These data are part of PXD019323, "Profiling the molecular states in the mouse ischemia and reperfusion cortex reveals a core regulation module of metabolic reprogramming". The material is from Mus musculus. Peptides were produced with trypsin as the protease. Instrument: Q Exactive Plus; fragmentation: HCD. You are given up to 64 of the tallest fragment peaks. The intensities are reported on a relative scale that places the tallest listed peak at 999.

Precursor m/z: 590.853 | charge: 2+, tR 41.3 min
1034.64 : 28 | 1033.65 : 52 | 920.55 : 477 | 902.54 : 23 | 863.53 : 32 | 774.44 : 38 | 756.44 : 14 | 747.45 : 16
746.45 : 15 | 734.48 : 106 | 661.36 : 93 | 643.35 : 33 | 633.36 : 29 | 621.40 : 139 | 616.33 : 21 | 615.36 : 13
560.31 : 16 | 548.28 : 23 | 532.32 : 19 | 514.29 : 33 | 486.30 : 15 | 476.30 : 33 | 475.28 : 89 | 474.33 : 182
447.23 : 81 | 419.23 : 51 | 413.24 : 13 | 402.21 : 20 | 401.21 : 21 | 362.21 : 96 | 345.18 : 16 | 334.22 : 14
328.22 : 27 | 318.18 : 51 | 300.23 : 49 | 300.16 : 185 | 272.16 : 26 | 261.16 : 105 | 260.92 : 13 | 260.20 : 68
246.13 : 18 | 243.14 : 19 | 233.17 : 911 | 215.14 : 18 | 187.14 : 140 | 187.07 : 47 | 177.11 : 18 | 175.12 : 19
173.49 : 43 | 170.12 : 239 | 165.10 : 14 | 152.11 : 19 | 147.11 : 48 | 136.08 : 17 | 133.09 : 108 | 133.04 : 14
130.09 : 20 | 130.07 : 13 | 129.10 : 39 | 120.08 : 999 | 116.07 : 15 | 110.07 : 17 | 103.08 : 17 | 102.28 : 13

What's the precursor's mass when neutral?
(m/z − 1.00728) × 2 = 1179.691 Da.

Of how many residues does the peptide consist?
Number of residues: 9.

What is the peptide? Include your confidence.
1. FIGELFK[+86.0368]LK: probable

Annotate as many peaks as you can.
y1+ 147.11
y2+ 260.20
y3+ 474.33
y4+ 621.40
y5+ 734.48
y6+ 863.53
y7+ 920.55
b2+ 261.16
b3+ 318.18
b4+ 447.23
b5+ 560.31
y1-H2O+ 129.10
y1-NH3+ 130.09
y7-H2O+ 902.54
a2+ 233.17
a4+ 419.23
a5+ 532.32
internal GE 187.07
internal EL-CO 215.14
internal EL 243.14
internal IGE 300.16
internal K[+86.0368]L-CO 300.23
internal K[+86.0368]L 328.22
internal FK[+86.0368]-CO 334.22
internal FK[+86.0368] 362.21
internal IGEL 413.24
immonium F 120.08

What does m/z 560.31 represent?
m/z 560.31 is b5+: the first 5 residues (FIGEL), charge 1+.